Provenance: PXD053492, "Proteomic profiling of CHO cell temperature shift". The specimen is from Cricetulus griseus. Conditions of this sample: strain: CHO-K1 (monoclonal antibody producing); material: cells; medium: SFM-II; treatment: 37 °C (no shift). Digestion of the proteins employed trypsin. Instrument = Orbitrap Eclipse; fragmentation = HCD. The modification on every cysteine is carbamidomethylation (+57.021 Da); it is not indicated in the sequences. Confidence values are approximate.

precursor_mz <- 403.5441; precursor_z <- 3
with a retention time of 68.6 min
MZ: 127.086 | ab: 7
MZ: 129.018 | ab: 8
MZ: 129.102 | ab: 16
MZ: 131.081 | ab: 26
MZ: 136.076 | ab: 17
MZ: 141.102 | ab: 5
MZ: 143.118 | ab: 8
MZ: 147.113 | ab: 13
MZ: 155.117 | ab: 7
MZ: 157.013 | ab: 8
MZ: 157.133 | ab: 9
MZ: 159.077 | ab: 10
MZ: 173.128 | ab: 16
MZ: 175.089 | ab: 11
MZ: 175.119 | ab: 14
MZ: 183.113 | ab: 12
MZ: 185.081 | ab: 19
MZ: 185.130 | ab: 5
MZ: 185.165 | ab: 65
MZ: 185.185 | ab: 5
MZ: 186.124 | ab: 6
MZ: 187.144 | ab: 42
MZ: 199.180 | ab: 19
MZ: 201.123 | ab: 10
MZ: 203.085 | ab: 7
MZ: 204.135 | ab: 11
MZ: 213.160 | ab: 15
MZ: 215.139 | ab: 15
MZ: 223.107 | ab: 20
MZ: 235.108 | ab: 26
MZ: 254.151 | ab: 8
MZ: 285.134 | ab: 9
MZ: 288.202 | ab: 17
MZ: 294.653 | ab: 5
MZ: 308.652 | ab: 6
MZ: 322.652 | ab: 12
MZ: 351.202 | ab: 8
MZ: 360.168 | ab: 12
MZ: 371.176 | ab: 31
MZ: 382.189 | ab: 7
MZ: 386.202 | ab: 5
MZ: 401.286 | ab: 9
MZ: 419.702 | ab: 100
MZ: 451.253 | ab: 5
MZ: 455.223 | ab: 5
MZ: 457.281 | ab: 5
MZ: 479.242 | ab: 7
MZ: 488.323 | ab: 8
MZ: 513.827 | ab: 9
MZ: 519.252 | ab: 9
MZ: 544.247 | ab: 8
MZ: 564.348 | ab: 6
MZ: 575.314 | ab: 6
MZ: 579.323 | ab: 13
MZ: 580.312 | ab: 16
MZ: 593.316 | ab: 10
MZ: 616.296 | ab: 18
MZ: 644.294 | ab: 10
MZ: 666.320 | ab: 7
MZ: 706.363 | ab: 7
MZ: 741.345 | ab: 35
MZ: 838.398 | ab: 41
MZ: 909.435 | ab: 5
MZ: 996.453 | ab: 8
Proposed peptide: VLSAPPHFHFG
Probability: 99%
Close rivals: none found
Bonds covered: 7 of 10
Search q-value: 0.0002
Order taken from the database: V1-L2, H7-F8, F10-G11
Ion assignments:
- 185.165: a2
- 213.160: b2
- 223.107: y2
- 322.652: y5^2
- 360.168: y3
- 371.176: y6^2
- 382.189: int PHF
- 419.702: y7^2
- 455.223: y8^2
- 479.242: int PPHF
- 616.296: int PPHFH
- 644.294: y5
- 741.345: y6
- 838.398: y7
- 909.435: y8